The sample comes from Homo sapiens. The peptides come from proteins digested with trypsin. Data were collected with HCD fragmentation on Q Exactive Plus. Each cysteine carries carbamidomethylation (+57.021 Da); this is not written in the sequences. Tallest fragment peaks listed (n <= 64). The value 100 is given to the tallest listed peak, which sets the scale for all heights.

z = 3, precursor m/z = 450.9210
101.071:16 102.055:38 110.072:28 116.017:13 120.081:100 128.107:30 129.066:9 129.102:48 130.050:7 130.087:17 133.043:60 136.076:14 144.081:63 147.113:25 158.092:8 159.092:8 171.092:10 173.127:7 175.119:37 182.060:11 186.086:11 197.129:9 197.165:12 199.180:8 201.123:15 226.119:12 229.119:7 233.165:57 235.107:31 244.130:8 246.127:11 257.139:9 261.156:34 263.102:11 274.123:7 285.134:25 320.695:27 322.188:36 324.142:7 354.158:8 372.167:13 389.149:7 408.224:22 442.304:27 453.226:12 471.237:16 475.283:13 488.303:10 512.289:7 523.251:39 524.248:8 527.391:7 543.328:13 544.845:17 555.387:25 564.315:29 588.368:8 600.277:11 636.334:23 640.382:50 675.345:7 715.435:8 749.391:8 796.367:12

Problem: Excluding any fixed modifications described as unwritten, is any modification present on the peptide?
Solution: No, nothing to report.

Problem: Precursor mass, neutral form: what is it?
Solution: The neutral mass is 1349.741 Da, from (m/z − 1.00728) × 3.

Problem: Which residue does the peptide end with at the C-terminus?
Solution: That is lysine (K).

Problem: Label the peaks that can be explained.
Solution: 147.113 -> y1+, 261.156 -> y2+, 408.224 -> y3+, 523.251 -> y4+, 636.334 -> y5+, 796.367 -> y6+, 442.304 -> b4+, 555.387 -> b5+, 129.102 -> y1-H2O+, 130.087 -> y1-NH3+, 244.130 -> y2-NH3+, 527.391 -> a5+, 389.149 -> int(CID), 120.081 -> imm. F, 133.043 -> imm. C(cam)

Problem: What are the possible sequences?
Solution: KLSLLCIDFNK (confidence 0.99)
Looks chimeric with: HFSVEGQLEFR (3+, m/z 450.23): 175.119 -> y1+, 285.134 -> b2+, 322.188 -> y2+, 372.167 -> b3+, 471.237 -> b4+, 564.315 -> y4+, 600.277 -> b5+, 749.391 -> y6+